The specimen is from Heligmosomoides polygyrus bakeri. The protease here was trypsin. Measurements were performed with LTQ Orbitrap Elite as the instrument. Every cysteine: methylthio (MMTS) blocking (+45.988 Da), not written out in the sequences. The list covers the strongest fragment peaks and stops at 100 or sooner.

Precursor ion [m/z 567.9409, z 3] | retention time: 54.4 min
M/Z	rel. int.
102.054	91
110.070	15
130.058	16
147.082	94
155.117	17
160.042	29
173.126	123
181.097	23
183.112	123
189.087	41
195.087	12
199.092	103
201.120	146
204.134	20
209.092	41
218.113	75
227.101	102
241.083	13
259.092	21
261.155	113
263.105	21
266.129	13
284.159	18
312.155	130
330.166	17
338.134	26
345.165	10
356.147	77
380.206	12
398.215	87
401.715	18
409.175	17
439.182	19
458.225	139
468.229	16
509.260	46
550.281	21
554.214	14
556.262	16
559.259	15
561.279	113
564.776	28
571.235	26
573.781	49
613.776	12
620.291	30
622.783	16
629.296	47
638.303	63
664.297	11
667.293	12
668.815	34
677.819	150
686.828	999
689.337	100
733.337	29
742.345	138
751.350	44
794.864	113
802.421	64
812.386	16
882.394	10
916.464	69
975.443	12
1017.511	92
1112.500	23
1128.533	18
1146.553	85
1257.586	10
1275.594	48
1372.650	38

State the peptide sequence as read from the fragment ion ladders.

The neutral mass calculated from the precursor m/z 567.9409 and charge 3+ is 1700.801 Da.

Beginning at water plus a proton (19.018), read the y ions from the C-terminus:
y2 204.134: +185.116 = perhaps G + K (order unknown)
y3 261.155: +57.021 = G
y4 398.215: +137.060 = H
y5 561.279: +163.064 = Y
y6 689.337: +128.058 = Q
y7 802.421: +113.084 = L/I
y8 916.464: +114.043 = N
y9 1017.511: +101.047 = T
y10 1146.553: +129.042 = E
y11 1275.594: +129.041 = E
y12 1372.650: +97.056 = P
What is left from the last y ion to MH+: 329.16 = a gap (residues unknown)

b ladder from the N-terminus, baseline proton = 1.007:
b ion 330.166: +329.159 = a gap (residues unknown)
b ion 556.262: +226.096 = perhaps E + P (order unknown)

Putting the steps together: (329.159 Da)PEETNLQYHG(185.116 Da). This is not a full sequence. L is written for L/I.

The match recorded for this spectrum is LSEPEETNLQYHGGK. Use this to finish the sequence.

LSE accounts for the 329.159 gap (calc. 329.159).
GK accounts for the 185.116 gap (calc. 185.116).
The whole peptide comes to 1700.801 Da, against 1700.801 measured.

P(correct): 0.99
Fragment ions: 102.054 -> E immonium, 110.070 -> H immonium, 173.126 -> a2, 183.112 -> b2-18, 195.087 -> internal HG, 204.134 -> y2, 209.092 -> internal EP-18, 227.101 -> internal EP, 241.083 -> internal EE-18, 259.092 -> internal EE, 261.155 -> y3, 312.155 -> b3-18, 330.166 -> b3, 338.134 -> internal EPE-18, 356.147 -> internal EPE, 380.206 -> y4-18, 398.215 -> y4, 401.715 -> y7^2+, 458.225 -> y12^3+, 509.260 -> y9^2+, 556.262 -> b5, 561.279 -> y5, 564.776 -> y10-18^2+, 571.235 -> internal PEETN, 573.781 -> y10^2+, 629.296 -> y11-18^2+, 638.303 -> y11^2+, 667.293 -> b6-18, 677.819 -> y12-18^2+, 686.828 -> y12^2+, 689.337 -> y6, 742.345 -> y13-18^2+, 751.350 -> y13^2+, 794.864 -> y14^2+, 802.421 -> y7, 916.464 -> y8, 1017.511 -> y9, 1128.533 -> y10-18, 1146.553 -> y10, 1257.586 -> y11-18, 1275.594 -> y11, 1372.650 -> y12